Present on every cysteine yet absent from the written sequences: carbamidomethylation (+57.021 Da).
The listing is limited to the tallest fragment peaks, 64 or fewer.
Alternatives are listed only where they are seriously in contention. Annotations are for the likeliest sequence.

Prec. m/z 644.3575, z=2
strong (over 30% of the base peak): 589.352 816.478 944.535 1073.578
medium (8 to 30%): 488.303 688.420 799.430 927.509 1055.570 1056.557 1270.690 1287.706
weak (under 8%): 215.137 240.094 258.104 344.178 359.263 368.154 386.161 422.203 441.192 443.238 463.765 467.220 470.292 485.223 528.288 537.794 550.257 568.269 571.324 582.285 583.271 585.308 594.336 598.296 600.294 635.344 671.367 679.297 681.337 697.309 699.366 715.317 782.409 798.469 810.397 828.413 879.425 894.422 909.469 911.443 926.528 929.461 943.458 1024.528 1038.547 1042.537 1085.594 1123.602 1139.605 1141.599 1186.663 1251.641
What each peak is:
359.263 → y3+
488.303 → y4+
589.352 → y5+
688.420 → y6+
816.478 → y7+
944.535 → y8+
1073.578 → y9+
1186.663 → y10+
215.137 → b2+
344.178 → b3+
600.294 → b5+
699.366 → b6+
929.461 → b8+
1042.537 → b9+
1141.599 → b10+
470.292 → y4-H2O+
798.469 → y7-H2O+
926.528 → y8-H2O+
927.509 → y8-NH3+
463.765 → y8-H2O++
1055.570 → y9-H2O+
1056.557 → y9-NH3+
528.288 → y9-H2O++
582.285 → b5-H2O+
583.271 → b5-NH3+
782.409 → b7-H2O+
911.443 → b8-H2O+
1024.528 → b9-H2O+
1123.602 → b10-H2O+
671.367 → a6+
635.344 → precursor-H2O++
1287.706 → precursor+
Putative peptide: TIEQQVTELVK - 99%
Monoisotopic mass: 1286.7082 Da
Precursor error: -6.0 ppm
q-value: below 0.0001
Measured neutral mass: 1286.700 Da
Order taken from the database: none

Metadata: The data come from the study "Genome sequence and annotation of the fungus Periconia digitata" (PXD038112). Source organism: Periconia digitata. Conditions of this sample: strain: Y3 (CNCM I-4278); material: mycelium. The sample was digested using trypsin. The mass spectrometer was timsTOF Pro.